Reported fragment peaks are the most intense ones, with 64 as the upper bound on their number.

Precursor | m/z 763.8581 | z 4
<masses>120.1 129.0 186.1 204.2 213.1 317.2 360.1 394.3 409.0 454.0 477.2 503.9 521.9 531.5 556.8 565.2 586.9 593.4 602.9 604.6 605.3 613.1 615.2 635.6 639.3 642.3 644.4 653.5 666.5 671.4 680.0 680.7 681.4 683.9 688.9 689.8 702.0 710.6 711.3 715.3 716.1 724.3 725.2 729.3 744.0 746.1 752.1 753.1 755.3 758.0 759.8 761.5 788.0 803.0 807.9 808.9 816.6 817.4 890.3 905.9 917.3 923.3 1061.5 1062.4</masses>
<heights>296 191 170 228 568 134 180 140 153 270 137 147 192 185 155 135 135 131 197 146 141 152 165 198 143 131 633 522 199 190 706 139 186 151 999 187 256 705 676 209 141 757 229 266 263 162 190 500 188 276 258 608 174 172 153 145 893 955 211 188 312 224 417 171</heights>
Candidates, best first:
#1 AALHNSGHGNTSGTAAGQPDFGSTSSSTHIGK 99%
Formula: C125H194N42O48 | Monoisotopic mass: 3051.4031 Da | Mass error: +0.1 ppm | Explained intensity: 40% | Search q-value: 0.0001 | Protein match: Ell-associated factor Eaf (Eaf, Q7JRJ1) | Location: 242-273 | Neutral mass: 3051.403 Da
Fragment annotation: 120.1 [F immonium], 186.1 [y2-H2O], 204.2 [y2], 317.2 [y3], 602.9 [b13 2+], 642.3 [y6], 653.5 [b14 2+], 683.9 [b22 3+], 688.9 [b15 2+], 711.3 [y14 2+ or y7-H2O], 724.3 [b16 2+], 729.3 [y7], 744.0 [b17-H2O 2+], 753.1 [b17 2+], 807.9 [b18-H2O 2+], 816.6 [y8 or b18 2+], 917.3 [y9], 923.3 [b20 2+], 1061.5 [y11], 1062.4 [y11 iso1]

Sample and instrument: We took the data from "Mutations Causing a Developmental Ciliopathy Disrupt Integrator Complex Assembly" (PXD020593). Species in the dataset: Drosophila melanogaster and Homo sapiens. Experimental condition: strain: S2. Digestion enzyme: trypsin. Spectra from Orbitrap Fusion. Fragments were measured at unit resolution, so match them within 0.5 m/z.